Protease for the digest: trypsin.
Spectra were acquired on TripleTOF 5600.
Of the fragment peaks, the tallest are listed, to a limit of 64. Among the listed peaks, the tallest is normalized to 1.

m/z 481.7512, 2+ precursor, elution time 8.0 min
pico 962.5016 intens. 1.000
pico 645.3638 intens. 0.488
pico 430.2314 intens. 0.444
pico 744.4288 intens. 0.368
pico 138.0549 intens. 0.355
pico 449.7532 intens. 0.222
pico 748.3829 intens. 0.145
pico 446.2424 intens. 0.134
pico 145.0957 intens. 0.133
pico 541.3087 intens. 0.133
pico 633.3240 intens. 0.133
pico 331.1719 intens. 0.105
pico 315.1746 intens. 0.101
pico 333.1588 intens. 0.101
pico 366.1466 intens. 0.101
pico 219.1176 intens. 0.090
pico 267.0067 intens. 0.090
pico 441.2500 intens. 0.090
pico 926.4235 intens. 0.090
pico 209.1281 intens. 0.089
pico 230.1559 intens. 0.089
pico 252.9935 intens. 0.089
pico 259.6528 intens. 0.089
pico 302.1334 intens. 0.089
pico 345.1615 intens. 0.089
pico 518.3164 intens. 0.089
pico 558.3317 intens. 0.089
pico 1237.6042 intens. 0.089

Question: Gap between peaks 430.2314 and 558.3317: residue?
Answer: Here the gap is 128.1003, a match for lysine (K) with its residue mass of 128.0950.

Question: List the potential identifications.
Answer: AM[Oxidation]VSKPEGK, probability 0.99

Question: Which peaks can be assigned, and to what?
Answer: y4 = 430.2314; y5 = 558.3317; y6 = 645.3638; y7 = 744.4288; y8++ = 446.2424; y3-H2O = 315.1746; y5-NH3 = 541.3087; precursor-CH4SO++ = 449.7532; precursor = 962.5016